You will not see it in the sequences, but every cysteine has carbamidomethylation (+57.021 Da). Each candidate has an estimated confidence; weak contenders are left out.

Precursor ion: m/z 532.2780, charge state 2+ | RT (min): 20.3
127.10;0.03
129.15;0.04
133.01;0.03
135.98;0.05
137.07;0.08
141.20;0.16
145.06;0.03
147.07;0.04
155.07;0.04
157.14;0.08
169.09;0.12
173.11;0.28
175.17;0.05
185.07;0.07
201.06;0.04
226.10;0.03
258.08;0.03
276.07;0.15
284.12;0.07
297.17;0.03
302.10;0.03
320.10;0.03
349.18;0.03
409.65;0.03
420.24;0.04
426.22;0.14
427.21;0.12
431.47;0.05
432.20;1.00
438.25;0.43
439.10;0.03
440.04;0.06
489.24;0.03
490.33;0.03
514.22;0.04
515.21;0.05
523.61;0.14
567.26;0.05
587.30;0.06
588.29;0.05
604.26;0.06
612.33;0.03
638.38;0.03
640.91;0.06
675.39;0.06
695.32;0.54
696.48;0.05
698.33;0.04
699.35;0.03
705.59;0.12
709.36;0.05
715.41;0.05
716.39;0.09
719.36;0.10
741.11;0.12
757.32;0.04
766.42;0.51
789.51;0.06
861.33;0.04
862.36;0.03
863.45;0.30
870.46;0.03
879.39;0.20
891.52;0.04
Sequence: SIPAGAEPGEK(+8.01) [99%]
Formula: C39[13C]6H74N10[15N]2O17
Intensity explained: 57%
Bond coverage: 8 of 10
From protein: Jupiter microtubule associated homolog 2 (JPT2, Q9H910)
Residues: 132-142
Organism: Homo sapiens
Observed mass: 1062.541 Da
Identified fragments: 432.20 [y9^2+] | 695.32 [y7] | 766.42 [y8] | 438.25 [y4] | 863.45 [y9] | 173.11 [a2] | 523.61 [prec-H2O^2+] | 426.22 [b5] | 137.07 [y1-H2O] | 284.12 [y2] | 696.48 [y7 iso1] | 567.26 [y5] | 201.06 [b2] | 155.07 [y1] | 420.24 [y4-H2O] | 439.10 [y4 iso1] | 638.38 [y6]

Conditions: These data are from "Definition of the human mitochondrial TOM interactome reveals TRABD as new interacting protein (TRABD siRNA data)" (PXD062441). Organism: Homo sapiens. Experimental condition: strain: HEK293 Flp-In T-REx; material: whole cell lysate; medium: SILAC DMEM high glucose with 10% dialyzed FBS; time: 72 h after siRNA transfection; silac mix: TRABD siRNA versus non-targeting siRNA. Proteins were subjected to digestion with trypsin. The fragmentation method was HCD, and the measurements were made on Orbitrap Ascend. MS2 resolution: low (0.5 m/z tolerance).